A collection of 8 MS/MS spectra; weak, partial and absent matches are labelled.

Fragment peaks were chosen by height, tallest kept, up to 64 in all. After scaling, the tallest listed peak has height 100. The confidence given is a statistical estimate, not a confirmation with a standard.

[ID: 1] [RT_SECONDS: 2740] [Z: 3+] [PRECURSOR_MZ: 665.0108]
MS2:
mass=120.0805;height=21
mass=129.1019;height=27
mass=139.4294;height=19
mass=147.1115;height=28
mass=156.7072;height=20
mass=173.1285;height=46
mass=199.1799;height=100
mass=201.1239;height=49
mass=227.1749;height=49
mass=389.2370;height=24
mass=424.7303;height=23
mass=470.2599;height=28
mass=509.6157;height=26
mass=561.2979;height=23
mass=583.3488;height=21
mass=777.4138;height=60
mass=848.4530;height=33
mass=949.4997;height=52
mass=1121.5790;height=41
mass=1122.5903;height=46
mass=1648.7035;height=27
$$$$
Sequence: IIQDLSSTGETAQM(ox)LLEK
ID confidence: 90%
Monoisotopic mass: 1992.0085 Da; Protein match: TPR_REGION domain-containing protein (ttc-37, Q9BKR2); Location: 146-163; Organism: Caenorhabditis elegans; Stretches of unproven order: Q3-D4, S6-E10, Q13-L15, L16-E17
Assignments: 129.10 (y1-H2O+), 147.11 (y1+), 173.13 (LS-CO internal), 199.18 (a2+), 201.12 (LS internal), 227.17 (b2+), 389.24 (y3+), 424.73 (y7++), 470.26 (b4+), 583.35 (b5+), 777.41 (y6+), 848.45 (y7+), 949.50 (y8+)

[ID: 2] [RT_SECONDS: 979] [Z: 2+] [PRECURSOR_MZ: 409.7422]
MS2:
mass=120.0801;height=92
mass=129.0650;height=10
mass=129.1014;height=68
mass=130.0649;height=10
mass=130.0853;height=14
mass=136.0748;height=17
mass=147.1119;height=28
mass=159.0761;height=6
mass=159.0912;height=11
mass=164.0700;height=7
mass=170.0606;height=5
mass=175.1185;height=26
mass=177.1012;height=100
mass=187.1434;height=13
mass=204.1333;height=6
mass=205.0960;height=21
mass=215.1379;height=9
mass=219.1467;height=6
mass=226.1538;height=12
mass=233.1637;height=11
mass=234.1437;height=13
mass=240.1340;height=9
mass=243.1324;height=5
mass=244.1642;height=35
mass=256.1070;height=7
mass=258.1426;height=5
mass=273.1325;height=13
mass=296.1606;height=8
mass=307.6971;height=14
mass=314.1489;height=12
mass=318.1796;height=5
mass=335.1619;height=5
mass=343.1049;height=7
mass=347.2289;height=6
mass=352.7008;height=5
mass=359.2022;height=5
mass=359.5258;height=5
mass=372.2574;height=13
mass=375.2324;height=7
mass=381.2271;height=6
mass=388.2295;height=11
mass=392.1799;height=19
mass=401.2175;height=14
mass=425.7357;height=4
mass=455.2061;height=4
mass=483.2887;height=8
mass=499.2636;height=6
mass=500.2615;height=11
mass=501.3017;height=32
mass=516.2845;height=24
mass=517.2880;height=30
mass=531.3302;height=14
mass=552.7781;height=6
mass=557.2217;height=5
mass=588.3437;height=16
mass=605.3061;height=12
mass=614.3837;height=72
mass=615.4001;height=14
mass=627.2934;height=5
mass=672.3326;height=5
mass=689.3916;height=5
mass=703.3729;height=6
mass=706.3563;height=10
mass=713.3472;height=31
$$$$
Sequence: GFLEKPK
ID confidence: 90%
Monoisotopic mass: 817.4698 Da; Protein match: BAG family molecular chaperone regulator 1 (bag-1, O44739); Location: 122-128; Organism: Caenorhabditis elegans; Stretches of unproven order: none
Assignments: 120.08 (Imm-F), 129.10 (y1-H2O+), 130.09 (y1-NH3+), 147.11 (y1+), 177.10 (a2+), 205.10 (b2+), 215.14 (LE-CO internal), 226.15 (y2-H2O+), 240.13 (EK-H2O internal), 243.13 (LE internal), 244.16 (y2+), 258.14 (EK internal), 307.70 (y5++), 318.18 (b3+), 372.26 (y3+), 381.23 (y6++), 483.29 (y4-H2O+), 501.30 (y4+), 614.38 (y5+)

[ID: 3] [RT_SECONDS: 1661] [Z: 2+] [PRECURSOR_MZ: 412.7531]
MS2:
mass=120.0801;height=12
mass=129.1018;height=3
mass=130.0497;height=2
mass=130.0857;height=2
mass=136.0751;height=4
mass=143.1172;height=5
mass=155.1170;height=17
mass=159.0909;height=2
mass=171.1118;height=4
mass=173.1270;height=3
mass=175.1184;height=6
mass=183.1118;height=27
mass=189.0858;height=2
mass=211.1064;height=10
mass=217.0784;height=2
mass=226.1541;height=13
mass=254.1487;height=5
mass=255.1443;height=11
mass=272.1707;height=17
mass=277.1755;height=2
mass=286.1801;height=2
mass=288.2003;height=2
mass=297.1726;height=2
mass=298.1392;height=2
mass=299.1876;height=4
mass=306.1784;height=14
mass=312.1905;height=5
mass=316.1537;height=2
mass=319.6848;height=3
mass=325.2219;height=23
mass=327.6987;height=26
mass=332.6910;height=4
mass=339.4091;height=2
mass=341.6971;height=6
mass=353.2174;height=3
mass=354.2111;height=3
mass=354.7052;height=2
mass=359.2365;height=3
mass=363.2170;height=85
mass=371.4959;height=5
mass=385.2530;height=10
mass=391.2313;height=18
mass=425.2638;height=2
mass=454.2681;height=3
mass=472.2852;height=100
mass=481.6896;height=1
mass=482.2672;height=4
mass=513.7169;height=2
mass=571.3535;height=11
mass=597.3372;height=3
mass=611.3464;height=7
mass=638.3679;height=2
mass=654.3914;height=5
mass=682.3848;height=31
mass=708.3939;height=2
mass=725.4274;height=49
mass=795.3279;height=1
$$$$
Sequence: no peptide assigned

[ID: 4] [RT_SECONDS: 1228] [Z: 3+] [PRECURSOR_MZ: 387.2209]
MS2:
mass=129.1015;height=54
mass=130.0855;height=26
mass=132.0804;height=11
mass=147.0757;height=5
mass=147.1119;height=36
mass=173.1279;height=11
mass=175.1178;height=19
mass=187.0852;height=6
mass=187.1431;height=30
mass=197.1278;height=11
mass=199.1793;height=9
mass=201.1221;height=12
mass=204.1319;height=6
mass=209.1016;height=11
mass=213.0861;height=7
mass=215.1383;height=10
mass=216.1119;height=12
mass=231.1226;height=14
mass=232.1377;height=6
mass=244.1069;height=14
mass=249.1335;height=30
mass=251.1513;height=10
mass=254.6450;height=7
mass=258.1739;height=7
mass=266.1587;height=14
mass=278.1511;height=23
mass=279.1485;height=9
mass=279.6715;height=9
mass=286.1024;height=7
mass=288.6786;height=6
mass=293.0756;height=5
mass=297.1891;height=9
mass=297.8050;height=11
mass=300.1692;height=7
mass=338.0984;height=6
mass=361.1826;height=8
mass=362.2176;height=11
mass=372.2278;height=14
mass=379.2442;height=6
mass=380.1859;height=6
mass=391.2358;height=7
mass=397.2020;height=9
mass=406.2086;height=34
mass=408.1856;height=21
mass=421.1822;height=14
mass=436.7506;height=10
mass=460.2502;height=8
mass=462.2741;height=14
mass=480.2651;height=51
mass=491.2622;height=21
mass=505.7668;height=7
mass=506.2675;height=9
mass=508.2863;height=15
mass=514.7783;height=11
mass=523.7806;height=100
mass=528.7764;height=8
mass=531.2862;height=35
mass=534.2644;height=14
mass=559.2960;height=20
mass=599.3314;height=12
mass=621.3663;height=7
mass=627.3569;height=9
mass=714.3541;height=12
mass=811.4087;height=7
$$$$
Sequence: not identified

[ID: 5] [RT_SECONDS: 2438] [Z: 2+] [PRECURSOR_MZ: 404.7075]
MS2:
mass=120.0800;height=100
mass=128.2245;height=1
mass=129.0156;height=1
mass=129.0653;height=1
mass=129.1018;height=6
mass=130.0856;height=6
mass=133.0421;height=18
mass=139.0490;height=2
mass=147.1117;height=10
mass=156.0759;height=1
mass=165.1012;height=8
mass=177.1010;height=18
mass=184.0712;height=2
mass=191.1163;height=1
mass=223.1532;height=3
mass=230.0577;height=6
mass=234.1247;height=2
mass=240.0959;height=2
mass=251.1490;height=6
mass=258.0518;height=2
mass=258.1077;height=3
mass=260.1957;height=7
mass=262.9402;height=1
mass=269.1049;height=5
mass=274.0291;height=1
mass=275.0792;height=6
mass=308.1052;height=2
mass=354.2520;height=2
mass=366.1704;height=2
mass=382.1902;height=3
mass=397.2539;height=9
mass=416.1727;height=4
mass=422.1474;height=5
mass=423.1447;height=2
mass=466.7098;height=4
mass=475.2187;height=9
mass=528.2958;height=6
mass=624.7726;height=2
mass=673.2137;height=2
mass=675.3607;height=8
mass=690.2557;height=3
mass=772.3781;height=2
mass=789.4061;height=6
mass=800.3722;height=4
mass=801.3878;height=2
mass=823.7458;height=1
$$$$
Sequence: not identified

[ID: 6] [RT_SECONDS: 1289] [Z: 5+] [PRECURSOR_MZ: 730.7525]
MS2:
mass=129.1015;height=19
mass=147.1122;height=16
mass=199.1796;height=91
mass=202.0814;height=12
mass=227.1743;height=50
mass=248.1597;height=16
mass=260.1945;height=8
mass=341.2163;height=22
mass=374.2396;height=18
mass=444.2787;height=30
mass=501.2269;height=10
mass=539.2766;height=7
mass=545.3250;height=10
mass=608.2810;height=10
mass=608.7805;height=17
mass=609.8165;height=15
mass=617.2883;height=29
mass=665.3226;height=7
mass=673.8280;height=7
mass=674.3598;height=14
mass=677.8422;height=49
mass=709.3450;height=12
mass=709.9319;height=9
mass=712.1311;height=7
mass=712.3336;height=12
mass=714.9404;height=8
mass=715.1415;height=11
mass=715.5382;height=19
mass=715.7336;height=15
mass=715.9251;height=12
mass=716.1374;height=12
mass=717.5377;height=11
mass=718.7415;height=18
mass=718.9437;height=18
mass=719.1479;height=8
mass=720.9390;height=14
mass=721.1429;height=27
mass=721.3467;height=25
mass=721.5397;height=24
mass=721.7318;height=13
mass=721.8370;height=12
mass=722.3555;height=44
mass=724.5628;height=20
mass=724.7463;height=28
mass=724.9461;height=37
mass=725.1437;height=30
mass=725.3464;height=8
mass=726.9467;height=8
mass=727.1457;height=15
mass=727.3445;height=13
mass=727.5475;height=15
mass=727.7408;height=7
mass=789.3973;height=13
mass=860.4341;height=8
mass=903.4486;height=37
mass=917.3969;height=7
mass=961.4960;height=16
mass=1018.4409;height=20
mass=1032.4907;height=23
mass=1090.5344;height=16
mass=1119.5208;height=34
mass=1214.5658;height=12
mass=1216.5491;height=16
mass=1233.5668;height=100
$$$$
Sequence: no confident match

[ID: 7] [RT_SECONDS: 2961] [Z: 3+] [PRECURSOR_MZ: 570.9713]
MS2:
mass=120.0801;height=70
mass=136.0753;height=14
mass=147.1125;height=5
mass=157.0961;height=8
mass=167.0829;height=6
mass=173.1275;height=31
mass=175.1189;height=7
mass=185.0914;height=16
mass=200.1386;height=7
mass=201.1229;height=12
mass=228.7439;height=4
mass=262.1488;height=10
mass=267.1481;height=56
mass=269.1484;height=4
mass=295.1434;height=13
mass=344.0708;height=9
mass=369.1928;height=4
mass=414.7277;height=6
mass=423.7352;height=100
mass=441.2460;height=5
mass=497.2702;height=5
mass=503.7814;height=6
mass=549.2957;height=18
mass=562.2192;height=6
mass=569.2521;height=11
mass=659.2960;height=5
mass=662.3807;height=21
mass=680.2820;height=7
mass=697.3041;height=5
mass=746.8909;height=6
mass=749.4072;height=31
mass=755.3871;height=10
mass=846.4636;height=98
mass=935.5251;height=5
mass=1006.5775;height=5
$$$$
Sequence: no peptide assigned

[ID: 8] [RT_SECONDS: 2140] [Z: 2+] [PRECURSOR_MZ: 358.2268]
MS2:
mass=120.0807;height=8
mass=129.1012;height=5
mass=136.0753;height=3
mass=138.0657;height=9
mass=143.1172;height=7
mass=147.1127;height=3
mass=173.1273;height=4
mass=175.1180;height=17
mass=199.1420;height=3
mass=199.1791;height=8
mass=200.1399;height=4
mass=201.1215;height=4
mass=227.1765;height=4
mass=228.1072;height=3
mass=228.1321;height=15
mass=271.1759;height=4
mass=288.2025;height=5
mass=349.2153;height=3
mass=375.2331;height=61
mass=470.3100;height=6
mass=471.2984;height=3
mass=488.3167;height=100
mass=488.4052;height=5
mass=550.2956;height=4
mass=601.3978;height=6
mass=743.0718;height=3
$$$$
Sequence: GGILSLR
ID confidence: 90%
Monoisotopic mass: 714.4388 Da; Protein match: Nuclear pore complex protein 15 (npp-15, P34343); Location: 571-577; Organism: Caenorhabditis elegans; Stretches of unproven order: none
Assignments: 173.13 (LS-CO internal), 175.12 (y1+), 199.18 (IL-CO internal), 200.14 (a3+), 201.12 (LS internal), 227.18 (IL internal), 228.13 (b3+), 271.18 (y2-NH3+), 288.20 (y2+), 349.22 (prec-H2O++), 375.23 (y3+), 470.31 (y4-H2O+), 488.32 (y4+), 601.40 (y5+)

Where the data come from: Sampled organism(s): Caenorhabditis elegans. Sample details: material: embryos; treatment: heat stress (26 °C); extract: GFP-Trap immunoprecipitation. Peptides were generated by digestion with trypsin. Spectra from Orbitrap Exploris 480, fragmentation method HCD.